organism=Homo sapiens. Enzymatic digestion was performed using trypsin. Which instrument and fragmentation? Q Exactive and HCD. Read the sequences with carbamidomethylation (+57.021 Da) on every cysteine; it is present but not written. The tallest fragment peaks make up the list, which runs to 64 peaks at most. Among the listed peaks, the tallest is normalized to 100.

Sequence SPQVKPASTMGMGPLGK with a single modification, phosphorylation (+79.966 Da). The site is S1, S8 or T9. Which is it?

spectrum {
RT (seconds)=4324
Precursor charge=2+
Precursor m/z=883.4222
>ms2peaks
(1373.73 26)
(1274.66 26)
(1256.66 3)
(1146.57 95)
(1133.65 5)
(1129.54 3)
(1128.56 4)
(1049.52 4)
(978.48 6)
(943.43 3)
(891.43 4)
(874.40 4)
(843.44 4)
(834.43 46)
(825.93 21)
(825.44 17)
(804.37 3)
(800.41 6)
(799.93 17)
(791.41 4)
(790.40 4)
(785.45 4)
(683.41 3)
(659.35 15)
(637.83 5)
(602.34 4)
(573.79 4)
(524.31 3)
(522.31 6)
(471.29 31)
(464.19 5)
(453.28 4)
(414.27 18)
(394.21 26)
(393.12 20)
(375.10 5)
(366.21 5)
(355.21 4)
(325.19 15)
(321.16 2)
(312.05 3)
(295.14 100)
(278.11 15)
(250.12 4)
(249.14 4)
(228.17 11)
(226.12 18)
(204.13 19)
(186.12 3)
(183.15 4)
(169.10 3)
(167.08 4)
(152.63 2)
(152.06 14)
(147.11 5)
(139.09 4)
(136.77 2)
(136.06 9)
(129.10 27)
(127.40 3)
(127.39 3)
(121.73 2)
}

On the basis of y12 at 1146.57, y13 at 1274.66 and y14 at 1373.73, the site that fits is S1, not S8. Judged by y12 at 1146.57, y13 at 1274.66 and y14 at 1373.73, the fit is to S1 and not to T9. It sits on S1: S[+79.9663]PQVKPASTMGMGPLGK.

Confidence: near certain, 99%
Annotation:
* 147.11 = y1
* 204.13 = y2
* 414.27 = y4
* 471.29 = y5
* 659.35 = y7
* 790.40 = y8
* 891.43 = y9
* 978.48 = y10
* 1049.52 = y11
* 1146.57 = y12
* 573.79 = y12^2
* 1274.66 = y13
* 637.83 = y13^2
* 1373.73 = y14
* 393.12 = b3
* 129.10 = y1-H2O
* 186.12 = y2-H2O
* 1128.56 = y12-H2O
* 1129.54 = y12-NH3
* 1256.66 = y13-H2O
* 791.41 = y16-NH3^2
* 167.08 = b2-H3PO4
* 295.14 = b3-H3PO4
* 375.10 = b3-H2O
* 394.21 = b4-H3PO4
* 522.31 = b5-H3PO4
* 834.43 = precursor-H3PO4^2
* 169.10 = int PA
* 226.12 = int PQ
* 228.17 = int VK
* 325.19 = int PQV
* 453.28 = int PQVK